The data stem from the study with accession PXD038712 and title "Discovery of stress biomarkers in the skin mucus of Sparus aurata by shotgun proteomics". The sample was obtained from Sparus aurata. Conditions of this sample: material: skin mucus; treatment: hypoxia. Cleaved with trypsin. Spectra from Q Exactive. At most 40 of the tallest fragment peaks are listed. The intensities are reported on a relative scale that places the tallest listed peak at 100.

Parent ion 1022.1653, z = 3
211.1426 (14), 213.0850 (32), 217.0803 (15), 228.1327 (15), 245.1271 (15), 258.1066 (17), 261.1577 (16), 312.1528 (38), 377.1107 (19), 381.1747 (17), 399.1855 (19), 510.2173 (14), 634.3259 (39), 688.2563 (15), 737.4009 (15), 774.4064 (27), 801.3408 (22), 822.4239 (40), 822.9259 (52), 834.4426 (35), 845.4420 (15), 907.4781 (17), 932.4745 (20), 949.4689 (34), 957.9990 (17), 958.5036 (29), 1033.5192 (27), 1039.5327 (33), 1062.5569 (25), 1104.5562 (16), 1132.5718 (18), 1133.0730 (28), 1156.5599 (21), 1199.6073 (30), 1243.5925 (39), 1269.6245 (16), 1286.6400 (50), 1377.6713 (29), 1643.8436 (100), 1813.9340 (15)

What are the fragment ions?
y5 (634.3259), y7 +SL (834.4426), y8 +D (949.4689), y9 +L (1062.5569), y10 +H (1199.6073), y11 +S (1286.6400), y14 +PFI (1643.8436), y14^2 (822.4239), y16 +GL (1813.9340), y16^2 (907.4781), y17^2 +T (957.9990), y18^2 +Y (1039.5327), y19^2 +W (1132.5718), b2 +DP (213.0850), b3 +V (312.1528), b4 +S (399.1855), b6 +EC(cam) (688.2563), b7 +L (801.3408), y11-NH3 (1269.6245), b4-H2O (381.1747), b5-H2O (510.2173), int LP (211.1426), int SE (217.0803), int PF (245.1271), int FI (261.1577), int SEC(cam) (377.1107), y14^2 iso1 (822.9259), y17^2 iso1 (958.5036), y19^2 iso1 (1133.0730)

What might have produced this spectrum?
DPVSEC(cam)LWYTGLPFISHLDSLPNFTR (0.99)